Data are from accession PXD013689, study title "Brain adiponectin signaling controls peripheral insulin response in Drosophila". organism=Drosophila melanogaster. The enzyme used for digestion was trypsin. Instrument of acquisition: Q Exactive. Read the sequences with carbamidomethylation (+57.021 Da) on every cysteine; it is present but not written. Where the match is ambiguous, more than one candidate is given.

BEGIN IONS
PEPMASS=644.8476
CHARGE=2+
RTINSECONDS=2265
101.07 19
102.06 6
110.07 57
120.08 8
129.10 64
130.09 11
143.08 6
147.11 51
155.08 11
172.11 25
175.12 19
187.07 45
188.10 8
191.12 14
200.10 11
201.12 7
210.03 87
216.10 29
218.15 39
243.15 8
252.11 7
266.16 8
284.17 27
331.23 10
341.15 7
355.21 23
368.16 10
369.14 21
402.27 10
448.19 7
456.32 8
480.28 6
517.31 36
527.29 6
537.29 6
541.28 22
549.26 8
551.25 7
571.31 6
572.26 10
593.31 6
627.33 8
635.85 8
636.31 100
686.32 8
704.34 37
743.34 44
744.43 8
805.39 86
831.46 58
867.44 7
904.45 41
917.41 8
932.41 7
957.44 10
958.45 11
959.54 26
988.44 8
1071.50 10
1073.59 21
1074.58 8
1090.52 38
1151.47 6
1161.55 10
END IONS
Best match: NTNKSDVQALAK [0.99]
Modified residues: none; Elemental formula: C53H93N17O20; Calculated mass: 1287.6783 Da; Precursor mass error: +1.8 ppm; Explained intensity: 29%; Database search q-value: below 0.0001; Source protein: Coiled-coil domain-containing protein 43 (Dmel\CG9586, M9PD03); Protein positions: 163-174; Species: Drosophila melanogaster; Residues the ladder does not order: N1-T2, D6-Q8
Peak identities: {"y1-H2O": 129.10, "y8": 831.46, "y1": 147.11, "y2": 218.15, "b2": 216.10, "y9": 959.54, "y10": 1073.59, "imm. Q": 101.07, "y1-NH3": 130.09, "b9": 958.45, "y3": 331.23, "y4": 402.27, "y7": 744.43, "a2": 188.10, "p-H2O^2": 635.85, "y2-NH3": 201.12, "y10^2": 537.29, "y9^2": 480.28}
Likely co-fragmented peptide: QAGEVTYADAHK, charge 2, m/z 645.31; its peaks: b2 200.10, y2 284.17, y3 355.21, y5 541.28, y6 704.34, y7 805.39, y8 904.45, y10 1090.52, y11 1161.55